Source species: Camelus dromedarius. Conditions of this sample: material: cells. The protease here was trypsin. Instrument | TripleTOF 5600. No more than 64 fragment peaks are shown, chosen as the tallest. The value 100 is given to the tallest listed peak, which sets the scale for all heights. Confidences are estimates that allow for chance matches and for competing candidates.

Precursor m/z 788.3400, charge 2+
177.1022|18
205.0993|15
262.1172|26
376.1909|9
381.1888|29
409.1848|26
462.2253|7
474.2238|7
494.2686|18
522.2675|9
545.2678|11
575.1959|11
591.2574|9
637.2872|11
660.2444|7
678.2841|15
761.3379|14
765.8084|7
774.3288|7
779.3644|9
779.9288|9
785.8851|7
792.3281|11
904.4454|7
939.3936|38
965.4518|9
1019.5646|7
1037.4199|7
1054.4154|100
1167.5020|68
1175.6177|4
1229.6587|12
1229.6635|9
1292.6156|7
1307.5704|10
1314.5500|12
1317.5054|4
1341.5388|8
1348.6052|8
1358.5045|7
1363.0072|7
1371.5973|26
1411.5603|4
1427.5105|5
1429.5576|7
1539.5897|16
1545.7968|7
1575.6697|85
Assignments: 462.2253 y4, 591.2574 y5, 678.2841 y6, 792.3281 y7, 939.3936 y8, 1054.4154 y9, 1167.5020 y10, 1314.5500 y11, 1371.5973 y12, 205.0993 b2, 262.1172 b3, 409.1848 b4, 522.2675 b5, 637.2872 b6, 1358.5045 b12, 1429.5576 b13, 774.3288 y7-H2O, 1037.4199 y9-NH3, 1341.5388 b12-NH3, 1411.5603 b13-H2O, 177.1022 a2, 381.1888 a4, 494.2686 a5, 1575.6697 p
Best hit: GFGFIDFNSEEDAK 99%
Modifications: none
Theoretical neutral mass: 1574.6889 Da
Error: -14.9 ppm
Matched intensity: 73%
Bonds covered: 11 of 13
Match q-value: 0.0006
Observed mass: 1574.665 Da
Residues the ladder does not order: G1-F2, E11-D12